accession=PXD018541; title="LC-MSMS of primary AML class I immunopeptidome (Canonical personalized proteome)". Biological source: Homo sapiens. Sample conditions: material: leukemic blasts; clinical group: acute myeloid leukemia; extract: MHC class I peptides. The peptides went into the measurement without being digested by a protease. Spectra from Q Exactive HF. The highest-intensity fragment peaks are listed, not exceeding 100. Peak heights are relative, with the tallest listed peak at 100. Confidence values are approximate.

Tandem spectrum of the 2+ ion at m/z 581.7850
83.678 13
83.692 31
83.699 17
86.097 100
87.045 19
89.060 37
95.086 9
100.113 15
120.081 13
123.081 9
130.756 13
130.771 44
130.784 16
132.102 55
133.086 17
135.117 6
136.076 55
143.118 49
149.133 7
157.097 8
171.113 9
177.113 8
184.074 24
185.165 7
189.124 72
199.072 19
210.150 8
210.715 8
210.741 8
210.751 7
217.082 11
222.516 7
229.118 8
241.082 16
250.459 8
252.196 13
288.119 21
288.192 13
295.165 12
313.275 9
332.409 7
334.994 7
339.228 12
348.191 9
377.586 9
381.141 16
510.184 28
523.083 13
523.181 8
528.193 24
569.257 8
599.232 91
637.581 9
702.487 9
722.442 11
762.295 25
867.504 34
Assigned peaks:
86.097 → immonium L/I
132.102 → y1
136.076 → immonium Y
157.097 → internal-VG
171.113 → y2-H2O
189.124 → y2
199.072 → internal-SE-H2O
217.082 → internal-SE
241.082 → b2
288.119 → internal-EAS
288.192 → y3
348.191 → internal-AYL
381.141 → b4-H2O
510.184 → b5-H2O
528.193 → b5
599.232 → b6
762.295 → b7
Candidate sequences: {"[Gln->pyro-Glu]-QEASEAYLVGL": "high, 99%"}
Molecular formula: C52H79N11O19; Monoisotopic mass: 1161.5554 Da; Intensity explained: 50%; Cleavages seen: 7 of 10; Stretches of unproven order: Q1-E2, A3-E5